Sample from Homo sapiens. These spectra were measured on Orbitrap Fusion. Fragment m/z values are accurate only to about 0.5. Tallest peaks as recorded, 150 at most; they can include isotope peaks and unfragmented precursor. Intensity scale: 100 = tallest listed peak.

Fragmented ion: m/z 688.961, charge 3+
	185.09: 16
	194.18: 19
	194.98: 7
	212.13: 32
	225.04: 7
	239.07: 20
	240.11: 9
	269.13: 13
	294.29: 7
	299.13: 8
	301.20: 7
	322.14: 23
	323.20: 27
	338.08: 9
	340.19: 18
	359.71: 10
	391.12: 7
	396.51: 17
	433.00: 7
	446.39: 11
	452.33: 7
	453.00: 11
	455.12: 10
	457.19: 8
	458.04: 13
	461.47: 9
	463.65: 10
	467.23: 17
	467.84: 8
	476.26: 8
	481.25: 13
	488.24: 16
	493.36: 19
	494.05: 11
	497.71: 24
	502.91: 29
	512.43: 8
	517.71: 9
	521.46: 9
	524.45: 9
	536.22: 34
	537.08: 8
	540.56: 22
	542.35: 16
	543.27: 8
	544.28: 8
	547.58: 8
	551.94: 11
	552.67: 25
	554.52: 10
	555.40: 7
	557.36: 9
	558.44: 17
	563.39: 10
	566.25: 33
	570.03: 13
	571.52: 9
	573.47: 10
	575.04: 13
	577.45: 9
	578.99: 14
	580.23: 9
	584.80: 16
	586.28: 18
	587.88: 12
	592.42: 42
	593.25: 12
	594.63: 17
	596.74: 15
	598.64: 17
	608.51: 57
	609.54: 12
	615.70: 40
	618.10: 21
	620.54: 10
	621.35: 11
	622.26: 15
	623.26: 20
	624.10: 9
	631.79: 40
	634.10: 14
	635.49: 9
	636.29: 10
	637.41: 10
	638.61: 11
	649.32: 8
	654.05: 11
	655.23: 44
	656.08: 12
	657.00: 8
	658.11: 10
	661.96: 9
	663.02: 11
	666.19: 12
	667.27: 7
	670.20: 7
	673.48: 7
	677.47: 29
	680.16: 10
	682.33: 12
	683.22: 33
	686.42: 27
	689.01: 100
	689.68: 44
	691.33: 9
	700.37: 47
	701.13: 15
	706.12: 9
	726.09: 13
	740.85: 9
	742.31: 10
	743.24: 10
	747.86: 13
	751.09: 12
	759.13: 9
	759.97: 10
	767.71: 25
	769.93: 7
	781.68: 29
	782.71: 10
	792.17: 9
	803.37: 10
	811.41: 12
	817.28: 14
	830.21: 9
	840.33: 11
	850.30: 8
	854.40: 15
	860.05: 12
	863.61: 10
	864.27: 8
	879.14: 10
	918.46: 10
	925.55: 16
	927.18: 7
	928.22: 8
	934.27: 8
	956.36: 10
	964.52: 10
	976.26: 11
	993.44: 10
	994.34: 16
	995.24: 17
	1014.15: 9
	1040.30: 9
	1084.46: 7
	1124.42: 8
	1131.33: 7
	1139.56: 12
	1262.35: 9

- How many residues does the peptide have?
  Peptide length = 17 residues.

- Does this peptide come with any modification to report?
  Yes, the peptide carries a heavy SILAC label on R1 and a heavy SILAC label on K17.

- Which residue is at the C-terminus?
  That is lysine (K).

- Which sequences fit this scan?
  - R(+10.01)NDSGDHSDHMHYYQGK(+8.01), 99%

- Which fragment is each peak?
  212.13 = y2 | 340.19 = y3 | 666.19 = y5 | 803.37 = y6 | 934.27 = y7 | 536.22 = y8^2 | 655.23 = b6 | 994.34 = b9 | 497.71 = b9^2 | 1131.33 = b10 | 566.25 = b10^2 | 1262.35 = b11 | 631.79 = b11^2 | 700.37 = b12^2 | 781.68 = b13^2 | 863.61 = b14^2 | 194.18 = y2-H2O | 322.14 = y3-H2O | 792.17 = b7 or y13^2 | 683.22 = p-H2O^3 | 656.08 = b6 iso1

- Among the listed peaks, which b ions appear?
  b6, b9, b10, b11, b12, b13 and b14.

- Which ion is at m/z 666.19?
  m/z: 666.19 | Ion: y5 | Description: the last 5 residues (YYQGK), charge 1+

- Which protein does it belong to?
  RNA-binding protein 6 (RBM6, P78332), residues 743 to 759.